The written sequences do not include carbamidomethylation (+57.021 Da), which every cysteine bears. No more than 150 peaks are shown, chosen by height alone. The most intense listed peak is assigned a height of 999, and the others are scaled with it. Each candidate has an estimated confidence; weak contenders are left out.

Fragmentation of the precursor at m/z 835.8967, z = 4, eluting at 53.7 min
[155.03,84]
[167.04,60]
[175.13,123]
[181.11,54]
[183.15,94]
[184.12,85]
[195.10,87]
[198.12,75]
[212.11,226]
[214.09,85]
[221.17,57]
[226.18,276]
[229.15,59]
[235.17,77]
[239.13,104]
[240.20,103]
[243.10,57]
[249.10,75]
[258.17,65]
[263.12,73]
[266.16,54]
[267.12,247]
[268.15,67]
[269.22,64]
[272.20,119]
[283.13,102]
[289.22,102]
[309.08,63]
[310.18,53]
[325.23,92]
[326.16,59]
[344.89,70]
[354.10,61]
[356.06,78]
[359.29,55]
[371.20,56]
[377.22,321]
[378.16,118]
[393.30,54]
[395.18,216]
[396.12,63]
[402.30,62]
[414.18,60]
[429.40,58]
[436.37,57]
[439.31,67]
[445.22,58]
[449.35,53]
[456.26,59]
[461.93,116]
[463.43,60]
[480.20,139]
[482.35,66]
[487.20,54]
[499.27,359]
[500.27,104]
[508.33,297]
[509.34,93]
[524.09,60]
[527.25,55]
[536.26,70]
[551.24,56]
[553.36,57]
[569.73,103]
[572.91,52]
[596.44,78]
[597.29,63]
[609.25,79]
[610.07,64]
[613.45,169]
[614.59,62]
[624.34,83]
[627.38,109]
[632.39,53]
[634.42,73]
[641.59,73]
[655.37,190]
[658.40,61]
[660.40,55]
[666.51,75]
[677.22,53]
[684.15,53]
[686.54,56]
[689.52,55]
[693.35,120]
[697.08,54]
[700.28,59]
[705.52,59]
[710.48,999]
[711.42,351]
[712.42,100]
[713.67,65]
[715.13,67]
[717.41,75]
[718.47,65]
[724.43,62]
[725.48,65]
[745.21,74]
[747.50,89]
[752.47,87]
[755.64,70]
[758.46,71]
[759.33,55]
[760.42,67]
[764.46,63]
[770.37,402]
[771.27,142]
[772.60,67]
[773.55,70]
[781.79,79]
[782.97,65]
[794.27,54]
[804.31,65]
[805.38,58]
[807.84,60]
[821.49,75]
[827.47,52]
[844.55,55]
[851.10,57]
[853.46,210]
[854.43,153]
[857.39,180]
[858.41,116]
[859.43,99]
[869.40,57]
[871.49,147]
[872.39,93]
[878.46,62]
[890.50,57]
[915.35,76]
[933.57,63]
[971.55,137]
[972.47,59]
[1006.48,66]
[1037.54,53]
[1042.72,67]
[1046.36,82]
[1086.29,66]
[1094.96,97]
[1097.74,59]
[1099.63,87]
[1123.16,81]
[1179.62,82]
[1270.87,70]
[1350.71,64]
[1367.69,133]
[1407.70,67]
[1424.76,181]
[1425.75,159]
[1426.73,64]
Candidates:
* HEQIFDTPQGPNFNGPHGPGNQNFPNPINR	very high, 99%
Elemental formula: C147H210N46O45
Calculated mass: 3339.5558 Da
Error: +0.6 ppm
Matched intensity: 45%
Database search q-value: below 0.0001
Source protein: Pre-mRNA cleavage complex 2 protein Pcf11 (Pcf11, G3X9Z4)
Species: Mus musculus
Order taken from the database: H1-E2, P8-Q9, N12-H17, P19-N21
Marked peaks:
  175.13 y1
  239.13 a2
  249.10 b2-H2O
  267.12 b2
  272.20 y2-NH3
  289.22 y2
  377.22 b3-H2O
  395.18 b3
  396.12 b3 M+1
  402.30 y3
  482.35 y4-NH3
  499.27 y4
  500.27 y4 M+1
  508.33 b4
  509.34 b4 M+1
  613.45 y5
  614.59 y5 M+1
  627.38 a5
  655.37 b5
  693.35 y6-NH3
  710.48 y6
  711.42 y6 M+1
  770.37 b6
  771.27 b6 M+1
  853.46 b7-H2O
  857.39 y7
  871.49 b7
  872.39 b7 M+1
  971.55 y8
  972.47 y8 M+1
  1046.36 y19 2+
  1094.96 y20 2+
  1099.63 y9
  1123.16 y21 2+
  1350.71 y12-NH3
  1367.69 y12
  1424.76 y13
  1425.75 y13 M+1

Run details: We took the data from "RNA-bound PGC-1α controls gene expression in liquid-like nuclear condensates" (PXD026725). Origin (species): Mus musculus. The protease here was trypsin. Fragment masses are of low resolution, good to about 0.5 m/z.